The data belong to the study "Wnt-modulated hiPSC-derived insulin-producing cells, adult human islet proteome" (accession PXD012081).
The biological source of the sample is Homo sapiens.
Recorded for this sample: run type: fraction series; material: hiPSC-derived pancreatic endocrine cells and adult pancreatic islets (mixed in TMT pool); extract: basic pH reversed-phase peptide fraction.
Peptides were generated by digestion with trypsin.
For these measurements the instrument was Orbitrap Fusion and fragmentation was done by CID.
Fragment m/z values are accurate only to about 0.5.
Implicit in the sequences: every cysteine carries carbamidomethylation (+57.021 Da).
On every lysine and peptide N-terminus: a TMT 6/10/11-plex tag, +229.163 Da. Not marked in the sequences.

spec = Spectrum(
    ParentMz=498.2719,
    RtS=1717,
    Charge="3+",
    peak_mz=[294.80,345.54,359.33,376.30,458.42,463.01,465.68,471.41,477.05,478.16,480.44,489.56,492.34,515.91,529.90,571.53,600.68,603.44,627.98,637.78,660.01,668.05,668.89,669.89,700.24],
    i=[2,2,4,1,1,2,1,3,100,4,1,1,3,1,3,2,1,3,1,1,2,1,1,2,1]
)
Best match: SRDEIVEM[Oxidation]IR 90%
Molecular formula: C59[13C]4H110N17[15N]O21S; Source protein: Unconventional myosin-XVIIIa (MYO18A, Q92614); Organism: Homo sapiens; Neutral mass: 1491.794 Da
Assigned peaks:
  294.80 b3(2+)
  359.33 b4(2+)
  492.34 prec-18(3+)
  529.90 b7(2+)
  603.44 b8(2+)